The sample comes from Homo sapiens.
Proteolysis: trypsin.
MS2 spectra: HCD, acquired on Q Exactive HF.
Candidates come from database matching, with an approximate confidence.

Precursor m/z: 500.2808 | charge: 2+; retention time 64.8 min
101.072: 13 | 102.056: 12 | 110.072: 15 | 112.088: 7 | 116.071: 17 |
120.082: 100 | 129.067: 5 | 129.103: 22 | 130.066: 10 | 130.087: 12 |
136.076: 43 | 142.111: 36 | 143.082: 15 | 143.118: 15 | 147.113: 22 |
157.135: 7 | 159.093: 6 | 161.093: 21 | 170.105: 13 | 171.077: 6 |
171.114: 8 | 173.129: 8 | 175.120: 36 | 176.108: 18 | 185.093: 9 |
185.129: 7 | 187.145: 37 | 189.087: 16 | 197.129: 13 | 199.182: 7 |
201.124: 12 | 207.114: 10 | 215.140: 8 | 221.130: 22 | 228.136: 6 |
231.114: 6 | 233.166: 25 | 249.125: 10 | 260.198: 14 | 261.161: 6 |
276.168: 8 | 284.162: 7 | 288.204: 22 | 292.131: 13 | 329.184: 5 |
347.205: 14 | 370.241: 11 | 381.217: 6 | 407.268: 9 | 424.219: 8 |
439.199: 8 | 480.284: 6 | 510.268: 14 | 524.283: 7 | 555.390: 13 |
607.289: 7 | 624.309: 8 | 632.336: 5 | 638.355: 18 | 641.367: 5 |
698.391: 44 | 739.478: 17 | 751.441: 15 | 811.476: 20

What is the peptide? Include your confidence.
- STIGAYFLK (90%)
- FTITLNYK (5%)

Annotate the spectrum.
120.082 Imm-F; 129.103 y1-H2O; 130.087 y1-NH3; 136.076 Imm-Y; 147.113 y1; 161.093 a2; 171.077 b2-H2O; 189.087 b2; 260.198 y2; 284.162 b3-H2O; 292.131 internal GAY; 407.268 y3; 439.199 internal GAYF; 641.367 y5; 698.391 y6; 811.476 y7

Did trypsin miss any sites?
None present.

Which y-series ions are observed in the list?
y1, y2, y3, y5, y6 and y7.

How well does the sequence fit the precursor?
The calculated m/z equals 500.2791; accordingly, the error equals +3.4 ppm.